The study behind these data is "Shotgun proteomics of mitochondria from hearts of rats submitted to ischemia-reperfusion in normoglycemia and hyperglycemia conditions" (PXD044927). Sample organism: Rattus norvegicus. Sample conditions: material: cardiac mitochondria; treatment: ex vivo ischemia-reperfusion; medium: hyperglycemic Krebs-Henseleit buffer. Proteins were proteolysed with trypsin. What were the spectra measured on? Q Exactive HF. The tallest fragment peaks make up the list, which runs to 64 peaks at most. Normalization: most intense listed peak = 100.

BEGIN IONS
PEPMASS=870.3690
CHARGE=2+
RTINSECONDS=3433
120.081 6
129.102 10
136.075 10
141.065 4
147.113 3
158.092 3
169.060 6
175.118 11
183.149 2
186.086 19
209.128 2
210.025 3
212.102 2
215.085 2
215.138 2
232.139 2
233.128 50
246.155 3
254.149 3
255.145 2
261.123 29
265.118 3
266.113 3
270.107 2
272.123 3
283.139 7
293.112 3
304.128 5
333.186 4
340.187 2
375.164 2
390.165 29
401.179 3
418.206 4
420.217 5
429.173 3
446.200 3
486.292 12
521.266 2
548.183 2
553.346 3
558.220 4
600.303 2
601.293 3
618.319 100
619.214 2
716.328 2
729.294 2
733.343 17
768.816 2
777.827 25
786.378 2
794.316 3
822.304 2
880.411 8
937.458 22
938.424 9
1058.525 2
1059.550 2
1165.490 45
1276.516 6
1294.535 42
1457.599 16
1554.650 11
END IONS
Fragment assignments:
* 175.118 = y(1)+
* 246.155 = y(2)+
* 333.186 = y(3)+
* 420.217 = y(4)+
* 521.266 = y(5)+
* 618.319 = y(6)+
* 733.343 = y(7)+
* 880.411 = y(8)+
* 1165.490 = y(10)+
* 1294.535 = y(11)+
* 1457.599 = y(12)+
* 729.294 = y(12)++
* 1554.650 = y(13)+
* 777.827 = y(13)++
* 186.086 = b(2)+
* 283.139 = b(3)+
* 446.200 = b(4)+
* 600.303 = y(6)-H2O+
* 601.293 = y(6)-NH3+
* 1276.516 = y(11)-H2O+
* 768.816 = y(13)-H2O++
* 169.060 = b(2)-NH3+
* 266.113 = b(3)-NH3+
* 429.173 = b(4)-NH3+
* 558.220 = b(5)-NH3+
* 158.092 = a(2)+
* 255.145 = a(3)+
* 418.206 = a(4)+
* 212.102 = internal NP
* 233.128 = internal PY-CO
* 261.123 = internal PY
* 265.118 = internal YE-CO
* 293.112 = internal YE
* 375.164 = internal NPY
* 390.165 = internal PYE
* 822.304 = internal PYEC(+125.05)GF
* 120.081 = imm. F
* 136.075 = imm. Y
Possible sequences:
- ANPYEC(+125.05)GFDPTSSAR [firm, 99%]
Elemental formula: C74H106N20O27S; Theoretical neutral mass: 1738.7257 Da; Precursor error: -1.3 ppm; Matched intensity: 82%; Cleavages seen: 12 of 14; Measured neutral mass: 1738.723 Da; Residues whose order the peaks leave open: A1-N2, C6-G7